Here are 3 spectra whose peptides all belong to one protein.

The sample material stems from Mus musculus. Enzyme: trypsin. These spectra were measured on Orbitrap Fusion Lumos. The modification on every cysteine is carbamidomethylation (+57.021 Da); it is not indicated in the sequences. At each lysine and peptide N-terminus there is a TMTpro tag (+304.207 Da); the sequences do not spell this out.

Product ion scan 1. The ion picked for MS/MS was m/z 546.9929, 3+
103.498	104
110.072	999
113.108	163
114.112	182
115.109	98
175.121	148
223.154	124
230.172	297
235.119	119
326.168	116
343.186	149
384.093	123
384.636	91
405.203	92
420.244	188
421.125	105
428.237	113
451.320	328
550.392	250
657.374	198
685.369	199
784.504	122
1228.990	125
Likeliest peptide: DQHLGPHVK (confident)
Marked peaks: 451.320 is y1, 550.392 is y2, 784.504 is y4, 420.244 is b1, 685.369 is b3, 343.186 is b3^2, 428.237 is b5^2, 657.374 is a3, 235.119 is internal PH, 110.072 is imm(H)

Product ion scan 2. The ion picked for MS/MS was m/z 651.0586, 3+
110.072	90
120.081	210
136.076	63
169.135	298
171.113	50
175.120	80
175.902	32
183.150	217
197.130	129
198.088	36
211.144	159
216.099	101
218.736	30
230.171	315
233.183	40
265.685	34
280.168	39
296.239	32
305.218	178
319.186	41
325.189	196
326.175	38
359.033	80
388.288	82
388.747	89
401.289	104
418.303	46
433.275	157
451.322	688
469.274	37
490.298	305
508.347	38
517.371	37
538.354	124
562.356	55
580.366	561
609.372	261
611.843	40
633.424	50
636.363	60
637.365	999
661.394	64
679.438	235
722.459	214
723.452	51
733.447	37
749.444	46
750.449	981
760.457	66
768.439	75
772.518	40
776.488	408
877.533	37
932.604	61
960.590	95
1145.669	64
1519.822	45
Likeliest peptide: QGFLPLNTPVEK (confident)
Marked peaks: 451.322 is y1, 580.366 is y2, 679.438 is y3, 776.488 is y4, 388.747 is y4^2, 877.533 is y5, 433.275 is b1, 490.298 is b2, 637.365 is b3, 750.449 is b4, 960.590 is b6, 562.356 is y2-H2O, 609.372 is a3, 722.459 is a4, 169.135 is internal PV-CO, 183.150 is internal LP-CO, 197.130 is internal PV, 198.088 is internal NT-H2O, 211.144 is internal LP, 216.099 is internal NT, 325.189 is internal PLN, 326.175 is internal PVE, 120.081 is imm(F), 305.218 is cleaved tag

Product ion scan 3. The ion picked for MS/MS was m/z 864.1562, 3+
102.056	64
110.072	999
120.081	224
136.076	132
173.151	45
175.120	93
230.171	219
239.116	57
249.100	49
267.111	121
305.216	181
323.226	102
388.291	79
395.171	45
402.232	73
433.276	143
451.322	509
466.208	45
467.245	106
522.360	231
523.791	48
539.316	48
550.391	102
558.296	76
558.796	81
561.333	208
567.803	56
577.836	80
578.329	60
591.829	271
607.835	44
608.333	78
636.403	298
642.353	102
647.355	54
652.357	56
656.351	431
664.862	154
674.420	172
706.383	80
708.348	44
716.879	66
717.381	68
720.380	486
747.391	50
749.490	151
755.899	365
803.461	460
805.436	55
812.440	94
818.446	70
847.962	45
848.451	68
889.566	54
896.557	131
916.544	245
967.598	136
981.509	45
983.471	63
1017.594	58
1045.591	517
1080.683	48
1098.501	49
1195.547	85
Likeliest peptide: QQLELEHEQALAFLNAK (confident)
Marked peaks: 451.322 is y1, 522.360 is y2, 636.403 is y3, 749.490 is y4, 896.557 is y5, 967.598 is y6, 1080.683 is y7, 433.276 is b1, 561.333 is b2, 674.420 is b3, 803.461 is b4, 916.544 is b5, 1045.591 is b6, 591.829 is b7^2, 656.351 is b8^2, 720.380 is b9^2, 755.899 is b10^2, 812.440 is b11^2, 847.962 is b12^2, 747.391 is b10-NH3^2, 1017.594 is a6, 239.116 is internal EH-CO, 249.100 is internal EH-H2O, 267.111 is internal EH, 395.171 is internal HEQ, 466.208 is internal HEQA, 102.056 is imm(E), 110.072 is imm(H), 120.081 is imm(F), 305.216 is cleaved tag

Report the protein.
RIMS-binding protein 2 (Rimbp2, Q80U40).

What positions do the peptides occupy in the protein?
QQLELEHEQALAFLNAK (9-25), DQHLGPHVK (624-632), QGFLPLNTPVEK (948-959).

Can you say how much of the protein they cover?
The peptides include 38 of the 1072 residues of the protein (4%).